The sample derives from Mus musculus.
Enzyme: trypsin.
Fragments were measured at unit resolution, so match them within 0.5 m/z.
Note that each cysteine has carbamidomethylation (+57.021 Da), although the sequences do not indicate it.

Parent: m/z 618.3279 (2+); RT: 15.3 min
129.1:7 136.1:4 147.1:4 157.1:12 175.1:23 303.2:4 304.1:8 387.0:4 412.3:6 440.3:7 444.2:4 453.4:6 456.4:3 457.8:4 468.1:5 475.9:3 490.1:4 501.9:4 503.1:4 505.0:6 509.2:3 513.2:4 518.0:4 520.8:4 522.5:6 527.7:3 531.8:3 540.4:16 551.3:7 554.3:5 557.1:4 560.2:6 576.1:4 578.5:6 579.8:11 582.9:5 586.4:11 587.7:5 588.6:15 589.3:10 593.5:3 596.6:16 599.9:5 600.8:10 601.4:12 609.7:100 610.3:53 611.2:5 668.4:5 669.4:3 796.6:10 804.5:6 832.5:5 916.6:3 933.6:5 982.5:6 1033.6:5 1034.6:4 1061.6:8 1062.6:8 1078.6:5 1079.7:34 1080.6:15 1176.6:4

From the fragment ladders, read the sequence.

Precursor (2+) at m/z 618.3279: neutral mass 1234.641 Da.

y ladder (C-terminus first), start = water + proton (19.018):
y1 175.1: +156.1 = R
y2 303.2: +128.1 = K/Q
y? 668.4: +365.2 = an unresolved gap
y? 796.6: +128.2 = K/Q
y? 982.5: +185.9 = a gap consistent with W, or A + D, or E + G, or S + V
y? 1079.7: +97.2 = P
MH+ - last y ion: 155.9 = R

From the N-terminus, the b series, with one proton (1.007) as its origin:
b? 440.3: +439.3 = an unresolved gap
b? 669.4: +229.1 = a gap consistent with D + N, or K/Q + T
b? 832.5: +163.1 = Y
b? 933.6: +101.1 = T
b? 1061.6: +128.0 = K/Q
From the final b ion to the full peptide (MH+, water subtracted): 156.0 = R

Between the cleavages of b 669.4 and y 668.4, by the precursor mass: 101.1 = T

What the steps support is RP[gap 185.9](K/Q)TYT(K/Q)R; they leave the rest open.

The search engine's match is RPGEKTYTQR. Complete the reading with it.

The gap of 185.9 is GE, calculated 186.064.
The peptide's calculated mass is 1234.642 Da.

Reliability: confident
Ions assigned:
p-H2O^2+	609.7
y9	1079.7
y1	175.1
y9^2+ or a5	540.4
y9 isotope	1080.6
y1-H2O	157.1
y6	796.6
b9	1061.6
b4	440.3
a1	129.1
b5-NH3	551.3
y8	982.5
a7	804.5
a4	412.3
b7	832.5
a9	1033.6
y5	668.4
b8	933.6
y2	303.2
immonium Y	136.1
b6	669.4